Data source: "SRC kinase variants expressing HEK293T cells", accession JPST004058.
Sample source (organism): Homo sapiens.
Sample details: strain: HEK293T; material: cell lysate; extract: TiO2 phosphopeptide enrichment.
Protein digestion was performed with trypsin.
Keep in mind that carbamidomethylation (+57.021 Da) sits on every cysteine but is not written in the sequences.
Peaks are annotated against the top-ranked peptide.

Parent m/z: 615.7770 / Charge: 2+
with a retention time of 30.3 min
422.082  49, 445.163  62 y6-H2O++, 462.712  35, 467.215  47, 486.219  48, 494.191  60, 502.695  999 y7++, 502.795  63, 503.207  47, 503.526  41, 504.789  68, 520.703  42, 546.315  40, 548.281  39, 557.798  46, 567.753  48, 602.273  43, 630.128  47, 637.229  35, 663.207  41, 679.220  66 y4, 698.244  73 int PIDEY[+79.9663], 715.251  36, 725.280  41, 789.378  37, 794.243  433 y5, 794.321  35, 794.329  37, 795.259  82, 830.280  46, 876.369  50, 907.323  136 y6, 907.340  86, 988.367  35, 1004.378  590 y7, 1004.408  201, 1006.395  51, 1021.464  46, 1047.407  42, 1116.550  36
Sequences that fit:
* LIPIDEY[+79.9663]CK 0.99
Modifications: phosphorylation on Y7 | Calculated monoisotopic mass: 1229.5403 Da | Intensity explained: 58% | Backbone bonds with an ion: 4 of 8 | Organism: Homo sapiens | Order taken from the database: E6-K9